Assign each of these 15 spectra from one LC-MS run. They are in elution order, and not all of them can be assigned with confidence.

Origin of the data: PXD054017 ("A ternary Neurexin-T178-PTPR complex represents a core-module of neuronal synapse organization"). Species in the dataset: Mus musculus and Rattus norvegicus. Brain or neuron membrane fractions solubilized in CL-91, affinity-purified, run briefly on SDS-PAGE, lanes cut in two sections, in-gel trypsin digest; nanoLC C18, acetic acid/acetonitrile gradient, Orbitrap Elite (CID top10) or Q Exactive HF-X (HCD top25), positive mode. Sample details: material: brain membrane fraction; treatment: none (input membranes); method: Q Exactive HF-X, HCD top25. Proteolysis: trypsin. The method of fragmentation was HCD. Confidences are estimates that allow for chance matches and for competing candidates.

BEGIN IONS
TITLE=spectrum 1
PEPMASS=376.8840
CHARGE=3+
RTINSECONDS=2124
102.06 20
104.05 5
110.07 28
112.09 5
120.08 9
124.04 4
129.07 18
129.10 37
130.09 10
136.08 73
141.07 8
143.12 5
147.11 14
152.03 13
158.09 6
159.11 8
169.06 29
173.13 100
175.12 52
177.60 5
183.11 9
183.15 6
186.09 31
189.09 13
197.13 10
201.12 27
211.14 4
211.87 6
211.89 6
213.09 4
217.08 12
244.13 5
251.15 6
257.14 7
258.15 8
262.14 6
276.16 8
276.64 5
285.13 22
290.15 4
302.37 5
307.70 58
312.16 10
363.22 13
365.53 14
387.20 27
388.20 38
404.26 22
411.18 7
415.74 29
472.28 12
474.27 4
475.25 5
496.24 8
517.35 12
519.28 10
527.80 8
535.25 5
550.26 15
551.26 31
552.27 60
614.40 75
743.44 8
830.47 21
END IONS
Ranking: {"GQISEPLKTR": "99%"}
Precursor error: +0.3 ppm | Observed mass: 1127.630 Da | Order not shown by the fragments: G1-Q2
Matched peaks: 102.06 imm. E, 112.09 imm. R-NH3, 158.09 a2, 169.06 b2-NH3, 175.12 y1, 186.09 b2, 276.16 y2, 307.70 y5++, 363.22 y6-H2O++, 404.26 y3, 415.74 y7++, 472.28 y8++, 517.35 y4, 527.80 y9-NH3++, 614.40 y5, 743.44 y6, 830.47 y7

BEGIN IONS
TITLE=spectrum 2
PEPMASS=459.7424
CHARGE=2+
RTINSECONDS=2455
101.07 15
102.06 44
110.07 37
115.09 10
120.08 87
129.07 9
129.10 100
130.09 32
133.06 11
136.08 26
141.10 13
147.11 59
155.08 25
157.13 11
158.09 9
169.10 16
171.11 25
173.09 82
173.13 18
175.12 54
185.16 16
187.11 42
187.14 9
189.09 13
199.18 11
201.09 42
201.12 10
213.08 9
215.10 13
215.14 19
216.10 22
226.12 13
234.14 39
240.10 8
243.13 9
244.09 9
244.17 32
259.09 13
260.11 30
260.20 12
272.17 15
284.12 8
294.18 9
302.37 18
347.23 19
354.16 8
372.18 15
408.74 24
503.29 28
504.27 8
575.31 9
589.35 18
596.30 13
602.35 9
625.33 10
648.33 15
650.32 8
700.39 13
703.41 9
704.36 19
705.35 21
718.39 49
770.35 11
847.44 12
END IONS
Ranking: {"AEEELLSK": "95%"}
Precursor error: -0.4 ppm | Observed mass: 917.470 Da | Order not shown by the fragments: E4-L5
Matched peaks: 102.06 imm. E, 129.10 y1-H2O, 130.09 y1-NH3, 147.11 y1, 173.09 a2, 201.09 b2, 234.14 y2, 347.23 y3, 354.16 int EEL-H2O, 372.18 int EEL, 589.35 y5, 700.39 y6-H2O, 718.39 y6, 847.44 y7

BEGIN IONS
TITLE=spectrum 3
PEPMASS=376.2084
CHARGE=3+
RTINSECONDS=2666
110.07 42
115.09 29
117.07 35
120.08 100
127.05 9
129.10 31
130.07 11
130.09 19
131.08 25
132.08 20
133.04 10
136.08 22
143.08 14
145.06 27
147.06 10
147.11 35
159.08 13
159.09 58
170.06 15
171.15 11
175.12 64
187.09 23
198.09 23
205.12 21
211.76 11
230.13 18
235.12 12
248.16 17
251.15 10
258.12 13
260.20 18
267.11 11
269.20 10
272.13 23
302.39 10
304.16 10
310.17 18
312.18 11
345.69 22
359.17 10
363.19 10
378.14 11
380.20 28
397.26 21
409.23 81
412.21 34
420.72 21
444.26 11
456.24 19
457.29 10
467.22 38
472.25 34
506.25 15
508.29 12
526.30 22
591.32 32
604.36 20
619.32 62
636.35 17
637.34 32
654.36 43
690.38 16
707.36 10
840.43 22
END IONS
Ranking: {"RDSLFVPHR": "90%"}
Precursor error: -0.8 ppm | Observed mass: 1125.603 Da | Order not shown by the fragments: R1-D2
Matched peaks: 110.07 imm. H, 120.08 imm. F, 175.12 y1, 205.12 y3++, 272.13 b2, 310.17 b5++, 312.18 y2, 359.17 b3, 409.23 y3, 444.26 a4, 472.25 b4, 508.29 y4, 591.32 a5, 619.32 b5

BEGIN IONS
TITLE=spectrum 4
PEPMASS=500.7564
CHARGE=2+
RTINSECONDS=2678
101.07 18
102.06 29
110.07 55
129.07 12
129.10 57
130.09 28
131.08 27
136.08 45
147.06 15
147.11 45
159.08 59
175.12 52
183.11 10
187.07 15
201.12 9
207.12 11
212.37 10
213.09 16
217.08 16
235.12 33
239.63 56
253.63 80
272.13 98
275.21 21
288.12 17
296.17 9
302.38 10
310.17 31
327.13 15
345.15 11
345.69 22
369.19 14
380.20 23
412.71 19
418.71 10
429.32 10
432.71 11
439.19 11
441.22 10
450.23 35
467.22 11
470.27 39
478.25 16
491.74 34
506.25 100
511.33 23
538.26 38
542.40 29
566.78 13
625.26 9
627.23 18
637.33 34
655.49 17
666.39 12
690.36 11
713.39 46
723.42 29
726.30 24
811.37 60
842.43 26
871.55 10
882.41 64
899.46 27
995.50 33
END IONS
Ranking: no reliable match
Observed mass: 999.498 Da

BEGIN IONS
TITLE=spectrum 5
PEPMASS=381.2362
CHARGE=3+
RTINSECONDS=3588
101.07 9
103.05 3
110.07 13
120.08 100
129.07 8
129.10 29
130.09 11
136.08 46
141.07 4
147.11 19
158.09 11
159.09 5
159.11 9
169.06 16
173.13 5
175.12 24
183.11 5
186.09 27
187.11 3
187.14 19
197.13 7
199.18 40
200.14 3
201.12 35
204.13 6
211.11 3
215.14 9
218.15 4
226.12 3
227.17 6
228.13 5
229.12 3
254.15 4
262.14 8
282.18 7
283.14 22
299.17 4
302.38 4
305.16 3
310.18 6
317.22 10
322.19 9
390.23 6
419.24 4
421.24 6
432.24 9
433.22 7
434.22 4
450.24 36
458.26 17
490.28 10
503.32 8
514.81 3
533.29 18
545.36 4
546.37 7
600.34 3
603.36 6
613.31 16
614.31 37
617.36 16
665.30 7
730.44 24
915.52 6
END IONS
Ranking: {"LIGQLNLKDK": "99%"}
Precursor error: +0.1 ppm | Observed mass: 1140.687 Da | Order not shown by the fragments: G3-Q4
Matched peaks: 101.07 imm. Q, 129.10 y1-H2O, 130.09 y1-NH3, 147.11 y1, 187.11 y3-NH3++, 199.18 a2, 227.17 b2, 262.14 y2, 299.17 int IGQ, 390.23 y3, 421.24 y7-NH3++, 458.26 y8++, 503.32 y4, 514.81 y9++, 600.34 y5-NH3, 617.36 y5, 730.44 y6, 915.52 y8

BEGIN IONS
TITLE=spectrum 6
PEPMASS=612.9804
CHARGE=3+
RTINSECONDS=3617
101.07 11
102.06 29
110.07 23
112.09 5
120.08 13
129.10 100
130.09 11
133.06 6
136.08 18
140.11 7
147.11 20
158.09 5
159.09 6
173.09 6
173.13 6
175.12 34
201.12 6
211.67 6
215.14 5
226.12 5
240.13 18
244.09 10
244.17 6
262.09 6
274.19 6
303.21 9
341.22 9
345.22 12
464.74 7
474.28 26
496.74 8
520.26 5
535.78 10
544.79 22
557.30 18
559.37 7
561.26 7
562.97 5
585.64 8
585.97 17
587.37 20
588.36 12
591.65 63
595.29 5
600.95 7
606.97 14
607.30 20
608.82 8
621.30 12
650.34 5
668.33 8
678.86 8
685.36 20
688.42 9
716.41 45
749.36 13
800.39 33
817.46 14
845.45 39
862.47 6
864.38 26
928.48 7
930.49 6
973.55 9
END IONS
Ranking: {"RLGFLEEKDQM(ox)EAVR": "99%"}
Precursor error: -0.3 ppm | Observed mass: 1835.919 Da | Order not shown by the fragments: R1-F4, M11-E12
Matched peaks: 101.07 imm. Q, 102.06 imm. E, 112.09 imm. R-NH3, 120.08 imm. F, 158.09 y1-NH3, 175.12 y1, 274.19 y2, 345.22 y3, 464.74 y8-CH4SO++, 474.28 b4, 496.74 y8++, 535.78 b9-H2O++, 544.79 b9++, 557.30 y5-CH4SO, 559.37 a5, 561.26 y9++, 587.37 b5, 591.65 parent-CH4SO+++, 606.97 parent-H2O+++, 607.30 parent-NH3+++, 608.82 b10++, 621.30 y5, 685.36 y6-CH4SO, 688.42 a6, 716.41 b6, 749.36 y6, 800.39 y7-CH4SO, 817.46 a7, 845.45 b7, 864.38 y7, 928.48 y8-CH4SO, 973.55 b8

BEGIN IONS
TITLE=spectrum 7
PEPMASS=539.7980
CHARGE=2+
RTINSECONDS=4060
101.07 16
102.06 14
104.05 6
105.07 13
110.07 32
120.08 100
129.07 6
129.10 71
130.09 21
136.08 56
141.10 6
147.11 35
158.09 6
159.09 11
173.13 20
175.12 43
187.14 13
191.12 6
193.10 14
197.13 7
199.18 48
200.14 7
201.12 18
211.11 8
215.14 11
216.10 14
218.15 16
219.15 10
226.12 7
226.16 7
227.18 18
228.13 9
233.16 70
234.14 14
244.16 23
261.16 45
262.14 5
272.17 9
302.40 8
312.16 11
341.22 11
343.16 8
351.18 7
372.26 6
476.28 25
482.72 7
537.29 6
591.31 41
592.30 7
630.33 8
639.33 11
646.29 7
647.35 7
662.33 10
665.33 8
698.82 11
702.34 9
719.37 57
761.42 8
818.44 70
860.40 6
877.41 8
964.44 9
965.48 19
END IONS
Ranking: {"LFVQDVTTR": "95%"}
Precursor error: -0.4 ppm | Observed mass: 1077.581 Da | Order not shown by the fragments: L1-F2, V6-T8
Matched peaks: 101.07 imm. Q, 120.08 imm. F, 158.09 y1-NH3, 173.13 int VT-CO, 175.12 y1, 200.14 int VQ-CO, 201.12 int VT, 228.13 int VQ, 233.16 a2, 261.16 b2, 343.16 int VQD, 351.18 y6-H2O++, 476.28 y4, 591.31 y5, 592.30 y5 iso1, 702.34 y6-NH3, 719.37 y6, 818.44 y7

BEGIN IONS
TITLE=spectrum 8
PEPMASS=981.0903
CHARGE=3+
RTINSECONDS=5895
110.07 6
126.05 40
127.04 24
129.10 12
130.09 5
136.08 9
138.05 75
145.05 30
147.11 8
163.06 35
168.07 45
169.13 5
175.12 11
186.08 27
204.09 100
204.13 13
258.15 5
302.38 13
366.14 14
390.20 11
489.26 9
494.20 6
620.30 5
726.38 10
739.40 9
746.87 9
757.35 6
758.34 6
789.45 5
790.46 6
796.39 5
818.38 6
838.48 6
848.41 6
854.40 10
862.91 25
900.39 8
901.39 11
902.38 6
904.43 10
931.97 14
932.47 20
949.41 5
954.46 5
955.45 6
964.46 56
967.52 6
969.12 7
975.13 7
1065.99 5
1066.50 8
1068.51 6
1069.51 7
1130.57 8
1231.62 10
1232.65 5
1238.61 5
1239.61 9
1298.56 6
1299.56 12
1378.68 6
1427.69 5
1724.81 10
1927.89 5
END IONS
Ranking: no peptide assigned
Observed mass: 2940.249 Da

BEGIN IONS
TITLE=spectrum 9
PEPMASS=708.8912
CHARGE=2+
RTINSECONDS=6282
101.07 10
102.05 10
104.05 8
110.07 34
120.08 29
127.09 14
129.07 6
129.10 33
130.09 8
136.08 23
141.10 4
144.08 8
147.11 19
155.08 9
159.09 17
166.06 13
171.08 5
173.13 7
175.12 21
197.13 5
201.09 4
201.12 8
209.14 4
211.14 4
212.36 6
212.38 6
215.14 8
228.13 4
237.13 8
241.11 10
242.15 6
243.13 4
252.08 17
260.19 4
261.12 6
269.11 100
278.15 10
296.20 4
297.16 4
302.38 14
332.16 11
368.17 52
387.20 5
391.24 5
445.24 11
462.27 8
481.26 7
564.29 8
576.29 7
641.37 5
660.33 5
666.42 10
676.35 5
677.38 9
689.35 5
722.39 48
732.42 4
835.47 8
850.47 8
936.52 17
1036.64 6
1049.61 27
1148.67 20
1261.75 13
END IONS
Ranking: {"MHVITIPYALMK": "99%"}
Precursor error: +0.7 ppm | Observed mass: 1415.768 Da | Order not shown by the fragments: M1-H2, P7-Y8
Matched peaks: 104.05 imm. M, 110.07 imm. H, 129.10 y1-H2O, 130.09 y1-NH3, 136.08 imm. Y, 147.11 y1, 197.13 int IT-H2O, 209.14 int HV-CO, 211.14 int IP, 215.14 int IT, 237.13 int HV, 241.11 a2, 261.12 int PY, 269.11 b2, 278.15 y2, 332.16 int PYA, 368.17 b3, 391.24 y3, 445.24 y4-NH3, 462.27 y4, 481.26 b4, 564.29 b5-H2O, 576.29 int PYALM, 677.38 b6-H2O, 722.39 y6, 835.47 y7, 936.52 y8, 1049.61 y9, 1148.67 y10

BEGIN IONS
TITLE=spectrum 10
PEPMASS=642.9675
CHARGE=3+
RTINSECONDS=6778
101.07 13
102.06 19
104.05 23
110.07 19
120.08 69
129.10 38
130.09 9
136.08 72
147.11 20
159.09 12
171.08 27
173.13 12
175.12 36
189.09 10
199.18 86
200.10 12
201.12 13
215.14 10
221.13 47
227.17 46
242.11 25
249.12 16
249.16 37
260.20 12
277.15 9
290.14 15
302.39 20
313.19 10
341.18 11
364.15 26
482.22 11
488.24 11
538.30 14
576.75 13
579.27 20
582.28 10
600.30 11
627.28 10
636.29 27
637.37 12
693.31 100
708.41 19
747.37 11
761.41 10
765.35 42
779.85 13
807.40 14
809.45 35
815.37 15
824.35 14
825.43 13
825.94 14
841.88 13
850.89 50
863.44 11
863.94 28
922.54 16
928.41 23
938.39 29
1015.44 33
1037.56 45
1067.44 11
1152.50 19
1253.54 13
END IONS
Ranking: {"TSAPSGVFLENMGGPFC(cam)R": "99%"}
Precursor error: +2.2 ppm | Observed mass: 1925.881 Da | Order not shown by the fragments: T1-S2, A3-V7, F16-C17
Matched peaks: 102.06 imm. E, 104.05 imm. M, 120.08 imm. F, 171.08 b2-H2O, 175.12 y1, 189.09 b2, 242.11 b3-H2O, 290.14 y4++, 341.18 int PSGV, 482.22 y3, 488.24 int PSGVF, 579.27 y4, 582.28 b7-H2O, 600.30 b7, 636.29 y5, 693.31 y6, 747.37 b8, 824.35 y7, 938.39 y8, 1067.44 y9
Likely also present: TFDLTAVSYLR (2+), giving 249.12 b2, 364.15 b3, 538.30 y4, 637.37 y5, 708.41 y6, 809.45 y7, 922.54 y8, 1037.56 y9

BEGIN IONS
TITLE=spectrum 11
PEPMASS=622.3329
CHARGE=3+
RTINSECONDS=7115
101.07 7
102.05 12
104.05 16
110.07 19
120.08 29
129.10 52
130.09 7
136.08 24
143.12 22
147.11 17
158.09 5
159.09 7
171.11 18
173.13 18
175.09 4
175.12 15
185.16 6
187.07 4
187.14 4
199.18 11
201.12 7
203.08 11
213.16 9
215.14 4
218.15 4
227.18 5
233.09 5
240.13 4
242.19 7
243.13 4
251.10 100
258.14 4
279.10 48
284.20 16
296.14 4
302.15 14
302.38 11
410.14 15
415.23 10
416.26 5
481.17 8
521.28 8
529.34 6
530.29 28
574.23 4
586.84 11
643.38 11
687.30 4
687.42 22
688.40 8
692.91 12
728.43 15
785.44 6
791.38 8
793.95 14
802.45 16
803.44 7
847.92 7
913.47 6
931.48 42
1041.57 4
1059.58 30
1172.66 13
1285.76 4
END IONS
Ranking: {"DYMAVLIKEDGTLQLR": "99%"}
Precursor error: +0.2 ppm | Observed mass: 1863.977 Da | Order not shown by the fragments: D1-Y2, G11-T12, Q14-L15
Matched peaks: 101.07 imm. Q, 102.05 imm. E, 104.05 imm. M, 136.08 imm. Y, 143.12 int AV-CO, 158.09 y1-NH3, 171.11 int AV, 175.09 int MA-CO, 175.12 y1, 185.16 int VL-CO, 187.14 int TL-CO, 199.18 int LI-CO, 203.08 int MA, 213.16 int VL, 215.14 int TL, 227.18 int LI, 240.13 int KE-H2O, 242.19 int IK, 251.10 a2, 258.14 int KE, 279.10 b2, 284.20 int AVL, 302.15 int MAV, 410.14 b3, 415.23 int MAVL, 416.26 y3, 481.17 b4, 521.28 y9-H2O++, 529.34 y4, 530.29 y9++, 586.84 y10++, 643.38 y11++, 687.42 y6, 692.91 y12++, 728.43 y13++, 793.95 y14++, 802.45 y7, 803.44 y7 iso1, 913.47 y8-H2O, 931.48 y8, 1041.57 y9-H2O, 1059.58 y9, 1172.66 y10, 1285.76 y11

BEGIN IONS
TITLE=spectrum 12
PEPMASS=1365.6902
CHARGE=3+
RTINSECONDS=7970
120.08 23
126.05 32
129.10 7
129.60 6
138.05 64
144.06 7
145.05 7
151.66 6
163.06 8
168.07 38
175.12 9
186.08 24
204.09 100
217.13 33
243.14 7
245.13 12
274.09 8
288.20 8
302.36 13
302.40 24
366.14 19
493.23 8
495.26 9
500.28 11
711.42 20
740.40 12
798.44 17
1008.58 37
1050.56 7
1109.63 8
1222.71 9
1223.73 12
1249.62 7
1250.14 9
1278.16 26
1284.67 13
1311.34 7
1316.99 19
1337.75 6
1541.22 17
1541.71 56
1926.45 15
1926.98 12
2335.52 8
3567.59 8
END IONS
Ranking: {"FPPGLEVAEQSSGELGPGNEPAAHSLWDLTPLSPAPLASR": "90%"}
Precursor error: +2.5 ppm | Observed mass: 4094.049 Da | Order not shown by the fragments: F1-P2, P3-V7, A8-L15, G16-E20, P21-W27, P31-L32, P34-S39
Matched peaks: 120.08 imm. F, 175.12 y1, 217.13 a2, 245.13 b2, 711.42 y7, 740.40 b7, 798.44 y8, 1008.58 y10, 1050.56 y20++, 1109.63 y11, 1222.71 y12, 1223.73 y12 iso1, 1337.75 y13, 1541.71 b15

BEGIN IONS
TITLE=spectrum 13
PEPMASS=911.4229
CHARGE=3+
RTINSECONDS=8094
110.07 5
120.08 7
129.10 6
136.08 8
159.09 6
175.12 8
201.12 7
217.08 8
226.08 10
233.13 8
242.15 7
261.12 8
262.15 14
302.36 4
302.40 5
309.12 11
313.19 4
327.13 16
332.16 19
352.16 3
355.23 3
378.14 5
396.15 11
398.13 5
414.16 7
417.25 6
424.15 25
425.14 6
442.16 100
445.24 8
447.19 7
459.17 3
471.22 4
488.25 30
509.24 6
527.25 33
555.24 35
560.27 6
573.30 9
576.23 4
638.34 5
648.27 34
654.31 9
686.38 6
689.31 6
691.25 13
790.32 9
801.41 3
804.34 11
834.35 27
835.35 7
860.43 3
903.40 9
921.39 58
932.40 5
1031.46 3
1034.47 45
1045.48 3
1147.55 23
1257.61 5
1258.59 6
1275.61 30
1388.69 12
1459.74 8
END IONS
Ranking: {"(pyro)-QNTDIVDEDPYAIQIISWC(cam)PESR": "99%"}
Precursor error: +1.2 ppm | Observed mass: 2731.247 Da | Order not shown by the fragments: Q1-N2, D7-D9, P10-Y11, P20-E21
Matched peaks: 136.08 imm. Y, 159.09 imm. W, 175.12 y1, 201.12 int IS, 217.08 int TD, 226.08 b2, 233.13 int PY-CO, 242.15 int IQ, 261.12 int PY, 262.15 y2, 309.12 b3-H2O, 313.19 int AIQ, 327.13 b3, 332.16 int PYA, 355.23 int IQI, 414.16 a4, 424.15 b4-H2O, 442.16 b4, 445.24 int PYAI, 447.19 int DPYA, 459.17 int VDED, 471.22 y4-NH3, 488.25 y4, 527.25 a5, 555.24 b5, 573.30 int PYAIQ, 648.27 y5, 654.31 b6, 686.38 int PYAIQI, 834.35 y6, 835.35 y6 iso1, 860.43 y14++, 921.39 y7, 1031.46 y17-NH3++, 1034.47 y8, 1147.55 y9, 1257.61 y10-H2O, 1258.59 y10-NH3, 1275.61 y10, 1388.69 y11, 1459.74 y12

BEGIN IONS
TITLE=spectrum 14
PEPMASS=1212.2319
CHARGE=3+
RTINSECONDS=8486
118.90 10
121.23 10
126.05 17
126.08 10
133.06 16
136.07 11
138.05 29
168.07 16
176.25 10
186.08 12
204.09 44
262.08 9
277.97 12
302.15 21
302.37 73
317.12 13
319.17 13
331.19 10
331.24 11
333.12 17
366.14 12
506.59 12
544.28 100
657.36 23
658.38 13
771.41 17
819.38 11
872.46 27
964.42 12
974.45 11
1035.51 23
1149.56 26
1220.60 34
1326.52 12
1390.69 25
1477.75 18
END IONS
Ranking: {"NM(ox)ALFEEEMDTSPM(ox)VSSLLSGLANYTNLPQGSR": "35%", "NM(ox)ALFEEEM(ox)DTSPMVSSLLSGLANYTNLPQGSR": "35%", "NMALFEEEM(ox)DTSPM(ox)VSSLLSGLANYTNLPQGSR": "20%"}
These differ only in where the modification sits.
Observed mass: 3633.674 Da
Matched peaks (top candidate): 136.07 imm. Y, 262.08 b2, 302.15 y3-NH3, 319.17 y3, 333.12 b3, 544.28 y5, 657.36 y6, 771.41 y7, 872.46 y8, 1035.51 y9, 1149.56 y10, 1220.60 y11, 1390.69 y13, 1477.75 y14

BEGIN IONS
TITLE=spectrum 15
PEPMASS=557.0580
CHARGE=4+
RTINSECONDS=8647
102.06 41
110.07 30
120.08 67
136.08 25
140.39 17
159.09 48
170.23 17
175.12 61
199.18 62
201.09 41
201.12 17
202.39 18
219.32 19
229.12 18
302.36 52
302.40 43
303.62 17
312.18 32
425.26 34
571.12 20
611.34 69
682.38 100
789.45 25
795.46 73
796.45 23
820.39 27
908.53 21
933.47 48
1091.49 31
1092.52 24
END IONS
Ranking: {"IIERYEELAAELLAWIHR": "90%"}
Precursor error: +1.1 ppm | Observed mass: 2224.203 Da | Order not shown by the fragments: I1-E7, L8-L12
Matched peaks: 102.06 imm. E, 110.07 imm. H, 136.08 imm. Y, 159.09 imm. W, 175.12 y1, 199.18 a2, 201.09 int AE, 312.18 y2, 425.26 y3, 611.34 y4, 682.38 y5, 795.46 y6, 796.45 y6 iso1, 933.47 b7